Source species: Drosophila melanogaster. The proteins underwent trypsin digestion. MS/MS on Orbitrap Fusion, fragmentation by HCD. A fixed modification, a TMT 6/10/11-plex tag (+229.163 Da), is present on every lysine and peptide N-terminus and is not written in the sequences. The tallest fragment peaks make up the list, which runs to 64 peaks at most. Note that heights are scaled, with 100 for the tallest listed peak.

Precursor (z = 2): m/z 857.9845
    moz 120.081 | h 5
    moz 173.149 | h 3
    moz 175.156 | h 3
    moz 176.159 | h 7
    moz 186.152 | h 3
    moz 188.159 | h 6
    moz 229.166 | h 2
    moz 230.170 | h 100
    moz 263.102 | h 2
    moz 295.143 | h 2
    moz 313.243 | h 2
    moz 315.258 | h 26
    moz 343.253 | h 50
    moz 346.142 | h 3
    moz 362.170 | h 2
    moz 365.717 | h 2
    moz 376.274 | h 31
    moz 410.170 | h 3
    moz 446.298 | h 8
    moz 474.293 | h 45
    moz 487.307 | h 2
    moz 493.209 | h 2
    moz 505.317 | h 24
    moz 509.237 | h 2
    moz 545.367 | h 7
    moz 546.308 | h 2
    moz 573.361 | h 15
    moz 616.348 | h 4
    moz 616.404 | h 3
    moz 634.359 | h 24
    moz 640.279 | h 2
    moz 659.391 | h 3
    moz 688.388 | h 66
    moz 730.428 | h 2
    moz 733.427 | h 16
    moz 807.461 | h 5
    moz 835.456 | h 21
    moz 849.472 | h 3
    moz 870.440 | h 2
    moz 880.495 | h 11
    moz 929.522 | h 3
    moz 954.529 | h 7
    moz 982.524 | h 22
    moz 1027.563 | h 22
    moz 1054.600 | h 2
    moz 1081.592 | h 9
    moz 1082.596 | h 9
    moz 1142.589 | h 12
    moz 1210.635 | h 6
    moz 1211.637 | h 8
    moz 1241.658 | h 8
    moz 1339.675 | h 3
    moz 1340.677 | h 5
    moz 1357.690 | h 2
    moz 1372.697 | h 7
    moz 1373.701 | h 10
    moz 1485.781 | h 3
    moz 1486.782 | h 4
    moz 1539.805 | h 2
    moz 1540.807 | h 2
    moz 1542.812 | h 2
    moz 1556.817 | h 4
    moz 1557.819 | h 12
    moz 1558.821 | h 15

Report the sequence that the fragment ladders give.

The precursor's neutral mass is 1713.954 Da, given m/z 857.9845 and charge 2+.

y series, read from the C-terminus, starting from water plus a proton (19.018):
y1 376.274: +357.256 = K(+229.16)
y2 505.317: +129.043 = E
y3 634.359: +129.042 = E
y4 733.427: +99.068 = V
y5 880.495: +147.068 = F
y6 1027.563: +147.068 = F
y7 1142.589: +115.026 = D
y8 1241.658: +99.069 = V
y9 1372.697: +131.039 = M
Remaining mass between the last y ion and MH+: 342.26 = L/I with the terminal +229.16

b fragments, read from the N-terminus, starting with one proton (1.007):
b1 343.253: +342.246 = L/I with the terminal +229.16
b2 474.293: +131.040 = M
b3 573.361: +99.068 = V
b4 688.388: +115.027 = D
b5 835.456: +147.068 = F
b6 982.524: +147.068 = F
b7 1081.592: +99.068 = V
b8 1210.635: +129.043 = E
b9 1339.675: +129.040 = E
Step from the final b ion to the whole peptide (MH+ - H2O): 357.28 = K(+229.16)

The peptide matched here is LMVDFFVEEK; its mass is calculated as 1713.942 Da. Note that the steps do not separate L from I.

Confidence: fairly high, 90%
Annotated peaks:
- tag ion, 230.170
- b4, 688.388
- b1, 343.253
- b2, 474.293
- y1, 376.274
- a1, 315.258
- y3, 634.359
- y2, 505.317
- y6, 1027.563
- b6, 982.524
- b5, 835.456
- y4, 733.427
- b3, 573.361
- y7, 1142.589
- y5, 880.495
- y9 isotope, 1373.701
- b7 isotope, 1082.596
- b7, 1081.592
- b8 isotope, 1211.637
- a2, 446.298
- y8, 1241.658
- a6, 954.529
- a3, 545.367
- y9, 1372.697
- b8, 1210.635
- a5, 807.461
- b9 isotope, 1340.677
- immonium F, 120.081
- y3-18, 616.348
- int MVD, 346.142
- int DFF, 410.170
- b9, 1339.675
- y2-18, 487.307
- int VDFF, 509.237
- int FF, 295.143
- int MVDF, 493.209
- int VDF, 362.170
- int DF, 263.102